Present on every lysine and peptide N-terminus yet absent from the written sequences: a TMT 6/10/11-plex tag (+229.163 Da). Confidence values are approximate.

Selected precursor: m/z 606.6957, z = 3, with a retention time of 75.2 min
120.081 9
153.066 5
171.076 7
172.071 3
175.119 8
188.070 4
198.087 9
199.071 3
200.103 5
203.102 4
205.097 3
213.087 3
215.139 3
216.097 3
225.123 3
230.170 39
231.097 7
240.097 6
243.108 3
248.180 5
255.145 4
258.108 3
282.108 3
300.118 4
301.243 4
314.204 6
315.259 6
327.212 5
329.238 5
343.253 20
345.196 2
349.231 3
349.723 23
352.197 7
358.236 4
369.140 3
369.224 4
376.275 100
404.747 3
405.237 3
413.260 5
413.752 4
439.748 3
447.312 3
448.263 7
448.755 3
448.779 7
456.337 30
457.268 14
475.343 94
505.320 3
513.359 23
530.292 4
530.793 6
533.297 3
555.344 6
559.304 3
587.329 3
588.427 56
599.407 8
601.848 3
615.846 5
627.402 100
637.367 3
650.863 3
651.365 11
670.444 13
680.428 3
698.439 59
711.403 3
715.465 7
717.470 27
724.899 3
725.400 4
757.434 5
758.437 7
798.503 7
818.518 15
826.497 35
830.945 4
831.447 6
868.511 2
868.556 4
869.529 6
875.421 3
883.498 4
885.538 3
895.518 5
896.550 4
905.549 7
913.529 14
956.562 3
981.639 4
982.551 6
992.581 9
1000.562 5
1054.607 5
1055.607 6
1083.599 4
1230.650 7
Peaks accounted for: 376.28 y1 +K; 475.34 y2 +V; 588.43 y3 +L; 717.47 y4 +E; 818.52 y5 +T; 905.55 y6 +S; 992.58 y7 +S; 343.25 b1 +L; 456.34 b2 +L; 513.36 b3 +G; 627.40 b4 +N; 698.44 b5 +A; 826.50 b6 +Q; 913.53 b7 +S; 1000.56 b8 +S; 1230.65 b10 +TE; 680.43 b5-H2O; 895.52 b7-H2O; 982.55 b8-H2O; 1083.60 b9-H2O; 315.26 a1; 599.41 a4; 670.44 a5; 798.50 a6; 885.54 a7; 172.07 int. GN; 198.09 int. QS-H2O; 200.10 int. AQ; 203.10 int. TE-CO; 213.09 int. TE-H2O; 216.10 int. QS; 231.10 int. TE; 243.11 int. GNA; 230.17 tag ion
Peptide: LLGNAQSSTELVK 0.99
Precursor error: -0.6 ppm | Protein: Muscle-specific protein 300 kDa (Msp300, M9MRD1) | Position in protein: 11927-11939 | Protein's organism: Drosophila melanogaster | Residues whose order the peaks leave open: none

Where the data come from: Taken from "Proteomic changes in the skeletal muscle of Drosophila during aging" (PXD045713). Source organism: Drosophila melanogaster. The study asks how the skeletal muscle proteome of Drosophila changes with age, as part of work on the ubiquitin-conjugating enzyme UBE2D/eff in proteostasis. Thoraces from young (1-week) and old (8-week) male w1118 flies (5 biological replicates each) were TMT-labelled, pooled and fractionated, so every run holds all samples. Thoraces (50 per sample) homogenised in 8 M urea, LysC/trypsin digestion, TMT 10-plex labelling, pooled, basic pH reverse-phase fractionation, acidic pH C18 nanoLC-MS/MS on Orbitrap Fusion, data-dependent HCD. Recorded for this sample: run type: fraction series; strain: w1118; material: thorax (skeletal muscle), male; mixed conditions: age 1 week and 8 weeks; fraction: 1. Enzymatic digestion was performed using trypsin. Instrument: Orbitrap Fusion (fragmentation by HCD).